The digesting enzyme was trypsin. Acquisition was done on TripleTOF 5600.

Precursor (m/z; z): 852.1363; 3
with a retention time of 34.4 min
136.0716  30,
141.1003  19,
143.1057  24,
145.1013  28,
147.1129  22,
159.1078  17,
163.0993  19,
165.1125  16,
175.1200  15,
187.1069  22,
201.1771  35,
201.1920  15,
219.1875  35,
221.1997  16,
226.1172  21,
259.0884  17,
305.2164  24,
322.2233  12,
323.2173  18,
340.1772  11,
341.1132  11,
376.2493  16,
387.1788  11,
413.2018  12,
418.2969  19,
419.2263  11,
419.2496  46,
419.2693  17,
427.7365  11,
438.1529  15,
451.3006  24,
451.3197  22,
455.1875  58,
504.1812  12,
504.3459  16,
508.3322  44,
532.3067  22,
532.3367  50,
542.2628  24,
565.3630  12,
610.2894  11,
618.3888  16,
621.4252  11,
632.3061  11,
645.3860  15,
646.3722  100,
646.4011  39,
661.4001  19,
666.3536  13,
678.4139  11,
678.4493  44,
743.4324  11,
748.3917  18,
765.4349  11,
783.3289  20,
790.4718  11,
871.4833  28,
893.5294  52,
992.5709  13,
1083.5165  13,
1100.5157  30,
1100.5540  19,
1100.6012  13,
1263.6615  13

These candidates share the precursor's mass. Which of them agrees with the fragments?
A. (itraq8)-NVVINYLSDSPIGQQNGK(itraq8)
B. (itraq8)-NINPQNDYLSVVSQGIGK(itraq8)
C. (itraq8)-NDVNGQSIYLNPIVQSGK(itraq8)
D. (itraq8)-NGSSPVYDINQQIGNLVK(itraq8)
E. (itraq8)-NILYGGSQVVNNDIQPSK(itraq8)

Option B, (itraq8)-NINPQNDYLSVVSQGIGK(itraq8).

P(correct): 99%
Peaks accounted for: 419.2496 b1, 451.3197 y1, 455.1875 PQND internal, 504.3459 a2, 508.3322 y2, 532.3367 b2, 618.3888 a3, 621.4252 y3, 646.3722 b3, 646.4011 y10 2+, 678.4493 y4, 743.4324 b4, 871.4833 b5, 893.5294 y6, 1083.5165 b7-NH3, 1100.5540 b7